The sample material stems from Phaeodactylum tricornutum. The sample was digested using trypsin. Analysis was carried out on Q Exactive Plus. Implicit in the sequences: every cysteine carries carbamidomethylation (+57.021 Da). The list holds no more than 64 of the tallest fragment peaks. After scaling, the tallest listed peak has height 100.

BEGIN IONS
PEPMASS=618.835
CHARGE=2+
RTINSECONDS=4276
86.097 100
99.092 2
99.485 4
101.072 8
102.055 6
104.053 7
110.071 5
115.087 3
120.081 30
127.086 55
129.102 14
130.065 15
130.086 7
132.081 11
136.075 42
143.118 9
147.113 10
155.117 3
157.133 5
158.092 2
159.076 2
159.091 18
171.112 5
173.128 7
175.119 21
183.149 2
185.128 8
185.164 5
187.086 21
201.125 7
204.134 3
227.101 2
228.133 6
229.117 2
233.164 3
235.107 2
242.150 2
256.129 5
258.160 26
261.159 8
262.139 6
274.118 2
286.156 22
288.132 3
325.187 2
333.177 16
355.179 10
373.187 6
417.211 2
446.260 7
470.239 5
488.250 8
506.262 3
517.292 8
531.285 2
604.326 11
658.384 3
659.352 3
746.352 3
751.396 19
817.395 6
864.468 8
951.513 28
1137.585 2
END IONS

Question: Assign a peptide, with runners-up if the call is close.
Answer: VWSIFSAIADK
Probability correct: 99%
Competing matches: none found

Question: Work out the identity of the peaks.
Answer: imm(L/I) (86.097), imm(F) (120.081), y1-H2O (129.102), y1-NH3 (130.086), y1 (147.113), AI-CO internal (157.133), SA internal (159.076), imm(W) (159.091), AI internal (185.128), IF-CO internal (233.164), FS internal (235.107), a2 (258.160), IF internal (261.159), y2 (262.139), WS internal (274.118), b2 (286.156), y3 (333.177), b3-H2O (355.179), b3 (373.187), y4 (446.260), y5 (517.292), y6 (604.326), y7 (751.396), y8 (864.468), y9 (951.513), y10 (1137.585)

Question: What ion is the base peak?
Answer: What appears at m/z 86.097 is imm(L/I), namely the immonium ion of leucine or isoleucine.